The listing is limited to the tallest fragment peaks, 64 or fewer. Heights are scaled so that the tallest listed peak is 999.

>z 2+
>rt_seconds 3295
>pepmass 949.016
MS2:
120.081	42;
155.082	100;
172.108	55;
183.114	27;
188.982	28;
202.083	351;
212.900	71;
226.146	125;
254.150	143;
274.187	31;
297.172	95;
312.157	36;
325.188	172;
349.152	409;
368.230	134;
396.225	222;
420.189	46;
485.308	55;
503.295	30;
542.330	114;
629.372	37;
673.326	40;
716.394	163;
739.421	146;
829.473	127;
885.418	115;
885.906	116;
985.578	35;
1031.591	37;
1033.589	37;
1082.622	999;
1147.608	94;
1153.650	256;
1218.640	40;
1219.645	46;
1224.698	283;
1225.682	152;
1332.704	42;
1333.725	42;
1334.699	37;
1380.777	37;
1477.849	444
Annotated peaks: 485.308: y4; 542.330: y5; 629.372: y6; 716.394: y7; 829.473: y8; 985.578: y10; 1082.622: y11; 1153.650: y12; 1224.698: y13; 1380.777: y15; 1477.849: y16; 739.421: y16²⁺; 202.083: b2; 349.152: b3; 420.189: b4; 673.326: b7; 155.082: internal-PG; 254.150: internal-PGV; 325.188: internal-APGV; 396.225: internal-GPQL; 120.081: imm F
Putative peptide: SNFAPGVAAPGVLSSGPQLK (0.99)
Modifications: none
Elemental formula: C85H137N23O26
Theoretical neutral mass: 1896.0105 Da
Share of listed intensity explained: 75%
Cleavages seen: 13 of 19
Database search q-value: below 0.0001
Neutral mass: 1896.017 Da
Order not shown by the fragments: S1-N2, G6-V7, G11-V12, P17-K20

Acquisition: Species sampled: Brucella abortus. Digest: trypsin. Analysis was carried out on Q Exactive.